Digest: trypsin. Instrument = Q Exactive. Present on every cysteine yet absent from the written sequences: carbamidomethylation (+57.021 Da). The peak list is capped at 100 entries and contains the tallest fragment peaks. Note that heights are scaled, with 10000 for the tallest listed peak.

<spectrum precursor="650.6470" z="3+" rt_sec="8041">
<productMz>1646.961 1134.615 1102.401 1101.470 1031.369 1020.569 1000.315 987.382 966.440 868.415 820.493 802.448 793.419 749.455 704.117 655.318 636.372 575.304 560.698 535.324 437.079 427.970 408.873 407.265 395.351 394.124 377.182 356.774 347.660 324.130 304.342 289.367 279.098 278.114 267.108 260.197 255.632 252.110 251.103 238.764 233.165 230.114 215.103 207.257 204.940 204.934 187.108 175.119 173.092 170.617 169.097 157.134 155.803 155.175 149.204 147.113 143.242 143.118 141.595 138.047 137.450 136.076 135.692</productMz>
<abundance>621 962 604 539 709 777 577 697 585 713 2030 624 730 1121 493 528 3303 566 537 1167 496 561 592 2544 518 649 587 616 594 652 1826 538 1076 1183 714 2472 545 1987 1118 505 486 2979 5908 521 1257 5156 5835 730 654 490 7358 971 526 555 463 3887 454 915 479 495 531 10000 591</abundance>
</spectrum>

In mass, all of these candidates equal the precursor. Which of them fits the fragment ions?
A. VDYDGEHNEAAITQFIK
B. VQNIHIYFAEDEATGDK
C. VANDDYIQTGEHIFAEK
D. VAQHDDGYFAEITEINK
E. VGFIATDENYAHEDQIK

Candidate A, VDYDGEHNEAAITQFIK.

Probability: 99%
Assignments: 136.076 Y immonium | 215.103 b_2 | 187.108 a_2 | 147.113 y_1 | 636.372 y_5 | 230.114 internal TQ | 407.265 y_3 | 260.197 y_2 | 820.493 y_7 | 252.110 internal HN | 535.324 y_4 | 749.455 y_6 | 251.103 internal DY-CO | 279.098 internal DY | 1134.615 y_10 | 1020.569 y_9 | 267.108 internal EH | 868.415 y_15++ | 324.130 internal GEH | 394.124 internal DYD | 377.182 internal TQF